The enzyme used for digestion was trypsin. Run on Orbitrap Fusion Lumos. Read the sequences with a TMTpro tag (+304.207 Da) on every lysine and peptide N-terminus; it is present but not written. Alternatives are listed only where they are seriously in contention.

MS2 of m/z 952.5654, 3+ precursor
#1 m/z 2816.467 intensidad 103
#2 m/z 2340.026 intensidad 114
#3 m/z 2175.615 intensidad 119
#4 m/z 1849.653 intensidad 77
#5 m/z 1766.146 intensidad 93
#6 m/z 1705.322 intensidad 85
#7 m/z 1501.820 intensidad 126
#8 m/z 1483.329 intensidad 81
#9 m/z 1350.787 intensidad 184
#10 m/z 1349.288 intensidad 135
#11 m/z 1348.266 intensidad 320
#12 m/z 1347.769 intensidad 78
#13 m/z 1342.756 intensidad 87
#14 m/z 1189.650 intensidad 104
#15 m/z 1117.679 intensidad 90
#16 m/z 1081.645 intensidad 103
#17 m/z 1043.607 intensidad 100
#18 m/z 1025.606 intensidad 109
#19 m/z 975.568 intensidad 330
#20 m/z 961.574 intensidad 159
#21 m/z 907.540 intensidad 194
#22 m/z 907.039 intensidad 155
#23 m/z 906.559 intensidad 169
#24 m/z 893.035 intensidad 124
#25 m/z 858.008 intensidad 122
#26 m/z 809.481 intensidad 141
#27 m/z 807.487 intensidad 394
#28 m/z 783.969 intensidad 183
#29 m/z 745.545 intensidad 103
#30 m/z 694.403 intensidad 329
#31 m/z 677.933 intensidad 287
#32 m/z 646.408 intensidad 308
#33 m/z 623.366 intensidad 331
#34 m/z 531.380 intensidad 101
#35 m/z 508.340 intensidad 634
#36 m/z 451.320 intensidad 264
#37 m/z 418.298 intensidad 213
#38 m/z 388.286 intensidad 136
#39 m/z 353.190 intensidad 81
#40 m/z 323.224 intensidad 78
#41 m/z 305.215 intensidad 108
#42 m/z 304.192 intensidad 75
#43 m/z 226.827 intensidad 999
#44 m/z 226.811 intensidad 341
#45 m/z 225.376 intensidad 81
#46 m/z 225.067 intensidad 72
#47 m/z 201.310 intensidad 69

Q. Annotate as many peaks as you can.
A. 508.340 [y2], 807.487 [y5], 623.366 [y3], 975.568 [b11(2+)], 694.403 [y4], 646.408 [b3], 677.933 [b6(2+)], 451.320 [y1], 418.298 [b1], 907.540 [b10(2+) iso1], 783.969 [b8(2+)], 906.559 [y6], 907.039 [b10(2+)], 1501.820 [y11], 305.215 [intact tag], 1081.645 [b13(2+)], 531.380 [b2], 1043.607 [y7]

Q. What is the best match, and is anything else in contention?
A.
1) LLDYIKPDFVHVLAN[Deamidated]GK (confidence 99%)

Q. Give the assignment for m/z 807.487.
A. The peak at m/z 807.487 comes from y5, that is, the last 5 residues (LANGK), charge 1+.

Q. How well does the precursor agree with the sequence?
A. Calculated m/z 952.5666 implies an error of -1.2 ppm.

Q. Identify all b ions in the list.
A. b1, b2, b3, b6, b8, b10, b11 and b13.